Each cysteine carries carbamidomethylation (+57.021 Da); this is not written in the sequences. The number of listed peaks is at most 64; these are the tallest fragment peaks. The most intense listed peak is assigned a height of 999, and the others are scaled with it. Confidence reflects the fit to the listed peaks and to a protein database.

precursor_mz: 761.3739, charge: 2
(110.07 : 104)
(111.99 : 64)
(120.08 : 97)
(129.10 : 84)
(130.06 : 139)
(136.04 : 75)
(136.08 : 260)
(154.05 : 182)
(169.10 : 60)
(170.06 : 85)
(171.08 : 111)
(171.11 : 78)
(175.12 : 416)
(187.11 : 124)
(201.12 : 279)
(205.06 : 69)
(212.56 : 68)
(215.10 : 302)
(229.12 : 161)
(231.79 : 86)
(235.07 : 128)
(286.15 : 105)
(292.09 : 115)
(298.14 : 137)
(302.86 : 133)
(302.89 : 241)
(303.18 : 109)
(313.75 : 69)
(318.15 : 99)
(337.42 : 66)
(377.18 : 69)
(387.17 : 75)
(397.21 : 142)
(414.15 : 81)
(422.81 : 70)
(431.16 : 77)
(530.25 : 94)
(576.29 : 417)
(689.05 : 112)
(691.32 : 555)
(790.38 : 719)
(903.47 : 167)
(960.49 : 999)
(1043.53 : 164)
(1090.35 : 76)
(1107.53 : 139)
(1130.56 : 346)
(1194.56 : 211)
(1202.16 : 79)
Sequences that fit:
1. VDISM[Oxidation]GLVDCIQR 99%
PTMs: oxidation on M5
Calculated monoisotopic mass: 1520.7327 Da
Explained intensity: 68%
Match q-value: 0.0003
Source protein: Carnitine O-palmitoyltransferase 1, muscle isoform (Cpt1b, Q924X2)
Observed mass: 1520.733 Da
Order not shown by the fragments: V1-D2, C10-I11
Fragment assignments: y1 (175.12), y2 (303.18), y4 (576.29), y5 (691.32), y6 (790.38), y7 (903.47), y8 (960.49), y9 (1107.53), y10 (1194.56), b2 (215.10), y2-NH3 (286.15), y9-CH4SO (1043.53), y10-CH4SO (1130.56), b4-H2O (397.21), a2 (187.11), GL internal (171.11), IS internal (201.12), M[Oxidation]G internal (205.06), DI internal (229.12), SM[Oxidation] internal (235.07), SM[Oxidation]G internal (292.09), M[Oxidation]GL internal (318.15)

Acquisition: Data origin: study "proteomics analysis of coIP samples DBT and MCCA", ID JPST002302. The sample derives from Mus musculus. Conditions of this sample: genotype: wild type; treatment: IgG control pull-down. The protease used was trypsin. Spectra were recorded on Q Exactive using HCD fragmentation.